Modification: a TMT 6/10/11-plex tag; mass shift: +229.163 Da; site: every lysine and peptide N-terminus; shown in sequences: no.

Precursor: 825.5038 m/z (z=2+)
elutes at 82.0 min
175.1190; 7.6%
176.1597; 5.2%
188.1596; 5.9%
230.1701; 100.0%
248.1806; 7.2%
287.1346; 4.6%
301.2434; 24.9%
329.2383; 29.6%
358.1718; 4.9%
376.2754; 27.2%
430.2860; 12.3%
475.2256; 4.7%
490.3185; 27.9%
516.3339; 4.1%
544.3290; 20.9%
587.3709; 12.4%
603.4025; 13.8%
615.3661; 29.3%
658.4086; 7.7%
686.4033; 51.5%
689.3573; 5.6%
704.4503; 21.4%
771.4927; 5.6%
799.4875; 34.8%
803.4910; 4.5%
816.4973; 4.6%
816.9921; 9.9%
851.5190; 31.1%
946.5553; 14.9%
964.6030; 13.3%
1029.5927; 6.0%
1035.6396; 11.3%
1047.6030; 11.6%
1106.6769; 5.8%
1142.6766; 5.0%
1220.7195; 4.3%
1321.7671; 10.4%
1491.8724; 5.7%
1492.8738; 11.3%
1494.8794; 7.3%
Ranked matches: {"VTNAAIFTINK": "99%"}
Calculated monoisotopic mass: 1648.9918 Da
Intensity explained: 90%
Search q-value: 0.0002
Neutral mass: 1648.993 Da
Residues whose order the peaks leave open: none
Peak assignments: 230.1701 [tag ion], 287.1346 [internal-TNA], 301.2434 [a1], 329.2383 [b1], 358.1718 [internal-TNAA], 376.2754 [y1], 430.2860 [b2], 490.3185 [y2], 516.3339 [a3], 544.3290 [b3], 587.3709 [a4], 603.4025 [y3], 615.3661 [b4], 658.4086 [a5], 686.4033 [b5], 704.4503 [y4], 771.4927 [a6], 799.4875 [b6], 816.4973 [p-H2O²⁺], 816.9921 [p-NH3²⁺], 851.5190 [y5], 946.5553 [b7], 964.6030 [y6], 1029.5927 [b8-H2O], 1035.6396 [y7], 1047.6030 [b8], 1106.6769 [y8], 1142.6766 [b9-H2O], 1220.7195 [y9], 1321.7671 [y10]

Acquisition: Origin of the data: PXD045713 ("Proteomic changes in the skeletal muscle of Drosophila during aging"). The sample comes from Drosophila melanogaster. Recorded for this sample: run type: fraction series; strain: w1118; material: thorax (skeletal muscle), male; mixed conditions: age 1 week and 8 weeks; fraction: 11. Protease used: trypsin. Spectra were acquired by HCD fragmentation; the instrument was Orbitrap Fusion.